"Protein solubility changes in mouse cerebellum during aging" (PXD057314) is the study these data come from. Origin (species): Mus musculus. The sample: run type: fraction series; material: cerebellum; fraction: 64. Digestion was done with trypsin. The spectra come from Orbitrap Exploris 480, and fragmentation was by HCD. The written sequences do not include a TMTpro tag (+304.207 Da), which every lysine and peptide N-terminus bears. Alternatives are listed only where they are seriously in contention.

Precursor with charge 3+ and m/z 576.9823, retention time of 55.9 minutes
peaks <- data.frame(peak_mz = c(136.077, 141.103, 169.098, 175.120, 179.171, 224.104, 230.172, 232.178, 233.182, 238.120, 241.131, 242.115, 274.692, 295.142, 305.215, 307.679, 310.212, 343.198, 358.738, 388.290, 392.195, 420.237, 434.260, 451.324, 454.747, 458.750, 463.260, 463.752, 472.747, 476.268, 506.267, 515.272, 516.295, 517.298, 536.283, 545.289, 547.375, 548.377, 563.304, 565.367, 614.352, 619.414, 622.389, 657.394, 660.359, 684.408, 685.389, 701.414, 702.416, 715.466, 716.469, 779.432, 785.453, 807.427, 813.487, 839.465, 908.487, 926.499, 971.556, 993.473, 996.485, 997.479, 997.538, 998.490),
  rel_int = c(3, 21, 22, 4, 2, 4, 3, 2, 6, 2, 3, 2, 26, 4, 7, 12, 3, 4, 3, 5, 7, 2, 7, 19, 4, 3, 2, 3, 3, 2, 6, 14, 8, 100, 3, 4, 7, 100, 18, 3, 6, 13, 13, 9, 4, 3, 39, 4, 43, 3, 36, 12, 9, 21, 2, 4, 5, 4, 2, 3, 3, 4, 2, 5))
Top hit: EEPFHYGNK
Estimated confidence: probable, 90%
Modified residues: only the fixed ones | Calculated mass: 1727.9128 Da | Precursor error: +7.1 ppm | Share of listed intensity explained: 17% | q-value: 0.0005 | Protein match: Prickle-like protein 2 (Prickle2, Q80Y24) | Protein positions: 398-406 | Protein's organism: Mus musculus | Stretches of unproven order: none
Peaks accounted for: y1 +K (451.32); y2 +N (565.37); y3 +G (622.39); y4 +Y (785.45); b1 +E (434.26); b2 +E (563.30); b3 +P (660.36); b4 +F (807.43); b5^2+ +H (472.75); b2-H2O (545.29); a4 (779.43); imm(Y) (136.08); cleaved tag (305.22)